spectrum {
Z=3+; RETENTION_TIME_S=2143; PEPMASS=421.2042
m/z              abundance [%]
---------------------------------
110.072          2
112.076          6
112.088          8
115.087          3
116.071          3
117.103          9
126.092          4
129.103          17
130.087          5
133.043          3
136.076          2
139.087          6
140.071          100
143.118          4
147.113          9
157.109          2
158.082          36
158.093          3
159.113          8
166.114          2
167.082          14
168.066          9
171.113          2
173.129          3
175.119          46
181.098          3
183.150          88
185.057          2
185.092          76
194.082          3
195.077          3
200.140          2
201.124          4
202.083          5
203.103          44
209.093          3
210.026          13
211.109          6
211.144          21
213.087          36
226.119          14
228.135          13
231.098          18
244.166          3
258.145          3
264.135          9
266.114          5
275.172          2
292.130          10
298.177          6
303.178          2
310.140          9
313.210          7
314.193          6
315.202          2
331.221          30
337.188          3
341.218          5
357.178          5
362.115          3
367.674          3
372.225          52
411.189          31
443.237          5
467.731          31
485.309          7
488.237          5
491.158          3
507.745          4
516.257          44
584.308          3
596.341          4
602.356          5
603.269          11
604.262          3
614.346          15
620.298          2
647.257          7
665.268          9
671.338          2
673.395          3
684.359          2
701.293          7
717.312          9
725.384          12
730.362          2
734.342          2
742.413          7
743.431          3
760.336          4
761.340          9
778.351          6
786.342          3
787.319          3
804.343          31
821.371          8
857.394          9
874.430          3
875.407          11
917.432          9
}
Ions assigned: 112.088 = R-NH3 immonium, 133.043 = C(cam) immonium, 157.109 = y1-H2O, 158.093 = y1-NH3, 166.114 = y2++, 175.119 = y1, 203.103 = a2, 213.087 = b2-H2O, 231.098 = b2, 298.177 = int. PLS, 310.140 = b3-H2O, 313.210 = y2-H2O, 314.193 = y2-NH3, 331.221 = y2, 362.115 = int. SNC[Carbamidomethyl], 367.674 = y5++, 411.189 = y6++, 443.237 = y3-NH3, 467.731 = y7++, 491.158 = int. SNC[Carbamidomethyl]E, 507.745 = y8-NH3++, 516.257 = y8++, 603.269 = y4-NH3, 620.298 = y4, 701.293 = int. PLSNC[Carbamidomethyl]E, 717.312 = y5-NH3, 734.342 = y5, 804.343 = y6-NH3, 821.371 = y6, 917.432 = y7-NH3
Match: ETPLSNC[Carbamidomethyl]ERR
P(correct): 99%
PTMs: carbamidomethylation on C7
Formula: C49H84N18O19S
Theoretical neutral mass: 1260.5881 Da
Precursor mass error: +2.1 ppm
Matched intensity: 37%
Bond coverage: 7 of 9
Observed mass: 1260.591 Da

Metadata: The biological material was derived from Homo sapiens. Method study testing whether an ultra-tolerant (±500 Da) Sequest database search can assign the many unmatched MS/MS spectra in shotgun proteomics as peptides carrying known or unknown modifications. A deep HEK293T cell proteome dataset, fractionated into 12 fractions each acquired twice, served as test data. The sample: strain: HEK293T; material: cells; method: Q Exactive, data-dependent MS/MS. Enzyme: trypsin. Frag. method: HCD.